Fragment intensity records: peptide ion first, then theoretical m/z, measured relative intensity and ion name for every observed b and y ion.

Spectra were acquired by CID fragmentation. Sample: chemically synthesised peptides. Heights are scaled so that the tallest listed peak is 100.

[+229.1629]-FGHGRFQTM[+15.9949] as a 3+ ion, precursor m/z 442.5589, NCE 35
166.053 25 y1
267.101 20 y2
286.163 42 b3++
314.674 4 b4++
377.239 4 b1
378.179 16 y6++
392.724 24 b5++
395.159 4 y3
434.260 22 b2
466.259 11 b6++
475.219 2 y8++
530.288 100 b7++
542.228 2 y4
580.812 98 b8++
698.329 2 y5
755.350 24 y6

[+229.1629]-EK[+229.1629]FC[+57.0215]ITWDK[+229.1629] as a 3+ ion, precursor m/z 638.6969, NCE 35
359.213 20 b1
376.276 85 y1
432.273 11 b3++
491.303 38 y2
512.289 93 b4++
568.831 47 b5++
599.810 1 y7++
619.354 65 b6++
677.382 45 y3
712.394 17 b7++
716.471 3 b2
769.908 82 b8++
778.430 100 y4
863.539 3 b3
891.514 14 y5
1023.570 2 b4
1051.544 6 y6
1136.654 5 b5
1198.613 4 y7
1237.702 3 b6
1423.781 1 b7
1538.808 2 b8

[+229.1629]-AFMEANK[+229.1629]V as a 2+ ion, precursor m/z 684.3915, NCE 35
301.207 39 b1
448.276 48 b2
475.344 17 y2
534.292 2 y7++
579.316 42 b3
589.387 31 y3
625.852 100 b7++
660.424 70 y4
708.359 58 b4
779.396 24 b5
789.467 43 y5
893.439 21 b6
920.507 52 y6
1067.576 62 y7

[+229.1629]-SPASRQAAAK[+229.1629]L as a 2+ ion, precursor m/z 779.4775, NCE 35
317.202 26 b1
428.746 2 b6++
485.292 5 b3
489.360 21 y2
493.819 2 y7++
499.783 4 b8++
535.301 4 b9++
537.335 4 y8++
560.397 19 y3
572.324 6 b4
572.854 2 y9++
621.380 35 y10++
631.434 17 y4
702.471 44 y5
713.930 100 b10++
728.425 19 b5
830.530 23 y6
856.484 6 b6
927.521 8 b7
986.631 4 y7
998.558 12 b8
1069.595 19 b9
1073.663 4 y8
1144.700 2 y9
1241.753 53 y10

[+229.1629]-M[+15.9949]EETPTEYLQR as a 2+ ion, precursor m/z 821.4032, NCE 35
579.325 100 y4
736.339 50 b4
906.468 50 y7
1007.516 100 y8
1063.482 50 b7

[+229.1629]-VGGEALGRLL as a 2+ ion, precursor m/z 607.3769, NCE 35
245.186 2 y2
329.239 11 b1
386.260 3 b2
401.287 2 y3
414.751 2 y8++
443.282 3 b3
458.309 10 y4
485.288 100 b8++
541.830 67 b9++
571.393 4 y5
572.324 26 b4
642.430 22 y6
643.361 26 b5
756.445 19 b6
771.472 2 y7
813.467 7 b7
828.494 5 y8
885.515 30 y9

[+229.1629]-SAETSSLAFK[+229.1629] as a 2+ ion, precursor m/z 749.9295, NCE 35
317.202 25 b1
376.276 57 y1
388.239 26 b2
517.282 78 b3
523.344 88 y2
594.381 92 y3
618.330 38 b4
705.362 33 b5
707.465 39 y4
792.394 49 b6
794.497 48 y5
881.529 65 y6
905.478 58 b7
976.515 100 b8
982.577 100 y7
1111.620 34 y8
1123.583 46 b9
1182.657 35 y9

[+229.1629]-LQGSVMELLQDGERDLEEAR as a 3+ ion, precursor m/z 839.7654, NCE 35
246.156 10 y2
343.254 11 b1
375.199 9 y3
444.730 10 y7++
471.313 5 b2
504.241 3 y4
509.252 1 y8++
528.334 4 b3
537.762 74 y9++
595.276 3 y10++
615.366 7 b4
617.325 28 y5
659.305 2 y11++
714.435 20 b5
715.847 8 y12++
732.352 14 y6
772.389 24 y13++
845.475 8 b6
888.453 3 y7
893.472 7 b14++
902.431 10 y15++
950.985 61 b15++
951.965 10 y16++
974.518 27 b7
995.481 4 y17++
1007.527 8 b16++
1017.496 1 y8
1023.992 9 y18++
1072.049 43 b17++
1074.517 11 y9
1087.602 26 b8
1136.570 100 b18++
1172.089 18 b19++
1189.544 3 y10
1200.686 7 b9
1328.745 3 b10
1430.687 2 y12
1443.771 31 b11
1629.836 3 b13